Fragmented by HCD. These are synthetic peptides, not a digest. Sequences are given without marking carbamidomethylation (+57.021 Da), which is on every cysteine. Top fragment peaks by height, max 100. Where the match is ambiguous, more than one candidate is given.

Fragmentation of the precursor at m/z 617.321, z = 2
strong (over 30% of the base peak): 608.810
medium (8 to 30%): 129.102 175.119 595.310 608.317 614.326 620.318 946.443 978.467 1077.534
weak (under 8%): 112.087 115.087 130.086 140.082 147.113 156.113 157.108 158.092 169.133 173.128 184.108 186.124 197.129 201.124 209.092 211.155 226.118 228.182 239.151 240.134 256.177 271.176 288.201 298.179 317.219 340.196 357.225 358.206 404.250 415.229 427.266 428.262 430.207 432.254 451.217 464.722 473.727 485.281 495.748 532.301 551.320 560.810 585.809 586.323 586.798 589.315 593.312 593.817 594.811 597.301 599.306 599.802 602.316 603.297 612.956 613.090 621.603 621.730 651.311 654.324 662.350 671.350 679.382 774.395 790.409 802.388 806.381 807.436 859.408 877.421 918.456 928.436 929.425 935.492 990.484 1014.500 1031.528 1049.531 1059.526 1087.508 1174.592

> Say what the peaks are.
608.810 p-NH3²⁺
175.119 y1
608.317 p-H2O²⁺
620.318 y6
614.326 b6
1077.534 y11
978.467 y10
946.443 b10
1031.528 a11
1059.526 b11
157.108 y1-H2O
271.176 y2-NH3
671.350 b7
802.388 b8
859.408 b9
877.421 y9
158.092 y1-NH3
806.381 y8
928.436 b10-H2O
112.087 imm R-NH3
415.229 y4-NH3
774.395 a8
239.151 b2-NH3
464.722 b10-H2O²⁺
358.206 y3-NH3
201.124 int. VT
256.177 b2
288.201 y2
430.207 b9²⁺
357.225 b3
428.262 b4
597.301 b6-NH3
603.297 y6-NH3
485.281 b5
340.196 b3-NH3
654.324 b7-NH3
432.254 y4
228.182 a2
173.128 int. VT-CO
473.727 b10²⁺

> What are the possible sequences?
{"RVTAGEGMGSLR": "99%"}

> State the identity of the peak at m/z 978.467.
m/z 978.467, ion y10, the last 10 residues (TAGEGMGSLR), charge 1+.

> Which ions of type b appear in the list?
b2, b3, b4, b5, b6, b7, b8, b9, b10 and b11.

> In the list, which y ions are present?
y1, y2, y4, y6, y8, y9, y10 and y11.